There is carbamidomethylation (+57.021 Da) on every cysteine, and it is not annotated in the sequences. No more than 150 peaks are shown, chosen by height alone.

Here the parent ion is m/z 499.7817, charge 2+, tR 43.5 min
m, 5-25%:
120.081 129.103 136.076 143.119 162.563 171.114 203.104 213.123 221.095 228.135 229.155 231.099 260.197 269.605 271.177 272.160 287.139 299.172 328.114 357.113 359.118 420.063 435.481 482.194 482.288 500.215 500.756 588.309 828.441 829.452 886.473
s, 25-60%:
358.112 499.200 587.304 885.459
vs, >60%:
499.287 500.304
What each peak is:
m/z 260.20: y2 +LK
m/z 587.30: y5 +PDD
m/z 828.44: y8 +GAI
m/z 885.46: y9 +G
m/z 171.11: b2 +LG
m/z 228.14: b3 +G
m/z 299.17: b4 +A
m/z 129.10: y1-H2O
m/z 143.12: a2
m/z 271.18: a4
m/z 328.11: PDD internal
m/z 588.31: y5 iso1
m/z 829.45: y8 iso1
Best match: LGGAIPDDLK
Conf.: very strong
Elemental formula: C44H75N11O15
Calculated monoisotopic mass: 997.5444 Da
Precursor error: +4.4 ppm
Backbone bonds with an ion: 6 of 9
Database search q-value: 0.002
Neutral mass: 997.549 Da

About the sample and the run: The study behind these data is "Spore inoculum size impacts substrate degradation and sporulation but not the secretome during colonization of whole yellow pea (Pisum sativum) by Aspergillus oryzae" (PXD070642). Species listed for the study: Lathyrus oleraceus and Aspergillus oryzae RIB40. Sample details: material: aqueous extract of colonized pea; time: 7 days; medium: whole yellow pea (solid-state fermentation). The protease used was trypsin. The measurements were made on Orbitrap Exploris 480.